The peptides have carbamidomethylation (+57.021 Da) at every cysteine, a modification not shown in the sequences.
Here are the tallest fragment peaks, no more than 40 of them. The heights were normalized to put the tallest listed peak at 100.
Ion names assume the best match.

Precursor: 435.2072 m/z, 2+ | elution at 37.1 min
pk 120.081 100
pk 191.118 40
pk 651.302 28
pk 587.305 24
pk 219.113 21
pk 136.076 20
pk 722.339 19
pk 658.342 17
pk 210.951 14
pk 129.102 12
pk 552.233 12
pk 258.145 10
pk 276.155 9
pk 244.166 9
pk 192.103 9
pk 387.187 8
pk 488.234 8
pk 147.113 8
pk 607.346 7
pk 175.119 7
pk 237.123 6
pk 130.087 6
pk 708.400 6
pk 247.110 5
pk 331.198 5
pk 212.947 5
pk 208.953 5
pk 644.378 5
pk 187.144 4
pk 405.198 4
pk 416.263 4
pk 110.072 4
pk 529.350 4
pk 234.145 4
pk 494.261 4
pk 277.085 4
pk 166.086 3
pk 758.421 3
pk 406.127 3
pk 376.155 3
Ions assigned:
147.113	y1
276.155	y2
405.198	y3
552.233	y4
651.302	y5
722.339	y6
219.113	b2
129.102	y1-H2O
130.087	y1-NH3
258.145	y2-H2O
387.187	y3-H2O
488.234	y4-CH4SO
587.305	y5-CH4SO
658.342	y6-CH4SO
191.118	a2
247.110	internal VM(ox)
277.085	internal M(ox)E
376.155	internal VM(ox)E
406.127	internal M(ox)EE
120.081	imm. F
Suggested sequence: FAVM(ox)EEK
Confidence: 0.99
Mods: oxidation on M4
Calculated mass: 868.4001 Da
Matched intensity: 73%
Cleavages seen: 6 of 6
From protein: Cytochrome P450 4V2 (CYP4V2, Q6ZWL3)
Location: 472-478
Precursor neutral mass: 868.400 Da

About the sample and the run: The sample is from Homo sapiens. Digested with trypsin. MS2 fragmentation method: HCD.